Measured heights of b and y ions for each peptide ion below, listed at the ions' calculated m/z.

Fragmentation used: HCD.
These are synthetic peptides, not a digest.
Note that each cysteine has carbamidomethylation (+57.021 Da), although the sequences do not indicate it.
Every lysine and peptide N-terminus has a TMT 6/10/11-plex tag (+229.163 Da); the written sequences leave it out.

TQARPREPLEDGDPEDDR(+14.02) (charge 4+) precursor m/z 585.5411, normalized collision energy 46
(189.135 83) "y1"
(304.162 100) "y2"
(313.861 11) "b6+++"
(323.146 17) "y5++"
(331.218 10) "b1"
(343.711 11) "b4++"
(356.875 3) "b7+++"
(389.226 7) "b8+++"
(419.188 22) "y3"
(426.921 3) "b9+++"
(459.276 13) "b2"
(469.935 6) "b10+++"
(470.288 8) "b6++"
(508.277 20) "b11+++"
(527.284 16) "b12+++"
(530.314 8) "b3"
(531.205 2) "y9++"
(534.809 3) "b7++"
(548.231 28) "y4"
(565.627 17) "b13+++"
(583.336 2) "b8++"
(645.284 71) "y5"
(704.399 4) "b10++"
(761.912 5) "b11++"
(790.423 4) "b12++"
(847.937 4) "b13++"

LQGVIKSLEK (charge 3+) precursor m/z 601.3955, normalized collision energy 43
(343.254 100) "b1"
(353.221 3) "y4++"
(376.276 95) "y1"
(471.313 53) "b2"
(505.318 38) "y2"
(528.334 46) "b3"
(531.850 26) "y5++"
(549.376 25) "b6++"
(588.392 29) "y6++"
(592.892 20) "b7++"
(618.402 29) "y3"
(627.403 65) "b4"
(637.926 7) "y7++"
(649.434 12) "b8++"
(666.437 37) "y8++"
(705.434 73) "y4"
(713.955 15) "b9++"
(730.466 40) "y9++"
(740.487 32) "b5"
(1062.692 10) "y5"
(1175.776 11) "y6"
(1331.866 3) "y8"

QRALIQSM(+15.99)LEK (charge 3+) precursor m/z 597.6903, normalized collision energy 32
(376.276 75) "y1"
(406.271 25) "b5++"
(470.301 75) "b6++"
(505.318 100) "y2"
(513.817 50) "b7++"
(514.330 25) "b2"
(587.334 50) "b8++"
(618.402 100) "y3"
(852.470 25) "y5"

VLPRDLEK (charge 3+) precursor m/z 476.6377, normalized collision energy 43
(329.239 78) "b1"
(348.242 12) "b4++"
(376.276 52) "y1"
(405.755 31) "b5++"
(442.323 100) "b2"
(445.269 1) "y5++"
(462.297 3) "b6++"
(493.795 14) "y6++"
(505.318 46) "y2"
(526.819 8) "b7++"
(550.337 15) "y7++"
(618.402 21) "y3"
(733.429 18) "y4"
(810.503 1) "b5"
(986.583 1) "y6"

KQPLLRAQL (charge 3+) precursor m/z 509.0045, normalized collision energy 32
(132.102 9) "y1"
(260.160 3) "y2"
(294.218 48) "b1++"
(358.247 100) "b2++"
(406.773 7) "b3++"
(463.315 55) "b4++"
(487.299 7) "y4"
(519.857 56) "b5++"
(587.428 7) "b1"
(597.908 4) "b6++"
(600.383 9) "y5"
(633.427 15) "b7++"
(697.456 11) "b8++"
(713.467 5) "y6"
(715.487 5) "b2"
(810.520 56) "y7"
(938.578 18) "y8"

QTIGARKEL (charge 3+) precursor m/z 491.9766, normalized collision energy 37
(132.102 6) "y1"
(358.229 45) "b1"
(387.755 4) "y4++"
(423.274 4) "y5++"
(428.764 19) "b6++"
(451.785 9) "y6++"
(459.276 100) "b2"
(508.327 16) "y7++"
(558.851 36) "y8++"
(572.361 26) "b3"
(618.402 37) "y3"
(629.382 38) "b4"
(700.419 13) "b5"
(856.520 5) "b6"
(902.562 4) "y6"
(1116.694 3) "y8"

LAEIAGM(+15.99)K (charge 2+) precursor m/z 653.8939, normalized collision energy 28
(343.254 83) "b1"
(376.276 33) "y1"
(414.291 42) "b2"
(543.334 100) "b3"
(580.333 38) "y3"
(651.370 49) "y4"
(656.418 66) "b4"
(727.455 42) "b5"
(764.454 25) "y5"
(784.477 12) "b6"
(893.496 14) "y6"
(931.512 8) "b7"
(964.534 33) "y7"

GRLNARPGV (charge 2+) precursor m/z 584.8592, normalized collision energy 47
(175.108 5) "y2"
(272.160 100) "y3"
(287.192 14) "b1"
(335.714 12) "b4++"
(371.232 6) "b5++"
(443.293 15) "b2"
(449.283 26) "b6++"
(499.299 8) "y5"
(556.377 9) "b3"
(613.342 18) "y6"
(670.420 11) "b4"
(726.426 22) "y7"
(741.457 44) "b5"

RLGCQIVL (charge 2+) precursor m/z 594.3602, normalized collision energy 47
(132.102 12) "y1"
(231.170 12) "y2"
(344.254 30) "y3"
(358.707 43) "b4++"
(386.271 24) "b1"
(422.737 100) "b5++"
(479.279 9) "b6++"
(499.355 3) "b2"
(556.377 26) "b3"
(716.407 32) "b4"
(802.449 3) "y7"
(844.466 34) "b5"
(957.550 2) "b6"

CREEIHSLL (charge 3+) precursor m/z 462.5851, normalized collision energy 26
(132.102 7) "y1"
(245.186 9) "y2"
(332.218 1) "y3"
(402.697 6) "b4++"
(459.239 9) "b5++"
(527.769 57) "b6++"
(571.285 100) "b7++"
(627.827 21) "b8++"

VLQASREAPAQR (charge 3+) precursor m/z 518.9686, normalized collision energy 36
(175.119 100) "y1"
(236.137 13) "y4++"
(303.178 8) "y2"
(329.239 19) "b1"
(374.215 6) "y3"
(442.323 25) "b2"
(442.779 14) "b6++"
(457.744 3) "y8++"
(471.267 56) "y4"
(507.301 23) "b7++"
(542.305 37) "y5"
(542.819 55) "b8++"
(557.292 12) "y10++"
(570.381 33) "b3"
(591.346 17) "b9++"
(613.834 28) "y11++"
(626.864 65) "b10++"
(641.418 20) "b4"
(671.347 33) "y6"
(690.893 47) "b11++"
(728.450 10) "b5"
(1226.660 4) "y11"